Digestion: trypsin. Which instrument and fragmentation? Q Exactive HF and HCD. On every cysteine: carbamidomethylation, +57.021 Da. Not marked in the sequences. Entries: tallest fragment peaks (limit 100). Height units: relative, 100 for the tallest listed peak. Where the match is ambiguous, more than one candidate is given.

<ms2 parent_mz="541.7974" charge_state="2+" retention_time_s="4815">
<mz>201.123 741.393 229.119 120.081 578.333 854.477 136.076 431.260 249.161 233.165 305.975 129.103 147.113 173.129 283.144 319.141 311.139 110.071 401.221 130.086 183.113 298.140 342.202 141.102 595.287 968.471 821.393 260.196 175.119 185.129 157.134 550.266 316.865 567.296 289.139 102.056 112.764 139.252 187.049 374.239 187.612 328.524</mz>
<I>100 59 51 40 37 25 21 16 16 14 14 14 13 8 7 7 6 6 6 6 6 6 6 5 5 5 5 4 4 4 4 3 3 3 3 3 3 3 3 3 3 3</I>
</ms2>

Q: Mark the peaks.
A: {"201.123": "a2", "741.393": "y6", "229.119": "b2", "120.081": "imm F", "578.333": "y5", "854.477": "y7", "136.076": "imm Y", "431.260": "y4", "129.103": "y1-H2O", "147.113": "y1", "283.144": "internal YF-CO", "319.141": "internal FGN", "311.139": "internal YF", "130.086": "y1-NH3", "342.202": "b3", "260.196": "y2", "374.239": "y3"}

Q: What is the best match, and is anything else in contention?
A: DLIYFGNLK (99%)